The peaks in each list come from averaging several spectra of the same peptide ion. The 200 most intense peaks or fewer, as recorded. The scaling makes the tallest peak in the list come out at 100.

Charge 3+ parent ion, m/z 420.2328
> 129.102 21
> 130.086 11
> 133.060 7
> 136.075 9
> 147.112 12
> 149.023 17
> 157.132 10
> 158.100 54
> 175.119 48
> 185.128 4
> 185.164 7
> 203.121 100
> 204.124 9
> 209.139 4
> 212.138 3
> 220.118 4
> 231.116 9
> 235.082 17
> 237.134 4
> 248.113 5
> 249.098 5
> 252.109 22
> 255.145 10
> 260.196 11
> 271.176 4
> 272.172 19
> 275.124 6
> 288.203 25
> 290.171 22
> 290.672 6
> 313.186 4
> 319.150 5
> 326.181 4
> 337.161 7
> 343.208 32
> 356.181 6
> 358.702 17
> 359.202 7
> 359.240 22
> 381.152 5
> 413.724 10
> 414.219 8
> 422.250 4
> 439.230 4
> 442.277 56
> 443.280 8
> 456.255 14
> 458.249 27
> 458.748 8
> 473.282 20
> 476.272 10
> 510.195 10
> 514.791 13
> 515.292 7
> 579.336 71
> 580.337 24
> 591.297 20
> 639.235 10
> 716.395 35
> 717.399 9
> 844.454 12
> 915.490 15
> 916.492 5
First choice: MVIAQHHVAPR, 99%
PTMs: none | Intensity explained: 61% | Bonds covered: 9 of 10 | Order not fixed by the main ion series: M1-V2
Annotated peaks: internal-IA-CO = 157.132, y1 = 175.119, internal-IA = 185.128, a2 = 203.121, a2 isotope = 204.124, internal-HV-CO = 209.139, b2 = 231.116, internal-HV = 237.134, y2-NH3 = 255.145, y2 = 272.172, internal-HH = 275.124, y5 2+ = 290.171, y5 2+ isotope = 290.672, internal-IAQ = 313.186, internal-AQH = 337.161, y3 = 343.208, y6 2+ = 358.702, y6 2+ isotope = 359.202, y4 = 442.277, y4 isotope = 443.280, y8 2+ = 458.249, y8 2+ isotope = 458.748, y9 2+ = 514.791, y9 2+ isotope = 515.292, y5 = 579.336, y5 isotope = 580.337, y6 = 716.395, y6 isotope = 717.399, y7 = 844.454, y8 = 915.490, y8 isotope = 916.492

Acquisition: Sample origin: Homo sapiens. Tandem mass spectra were obtained by HCD.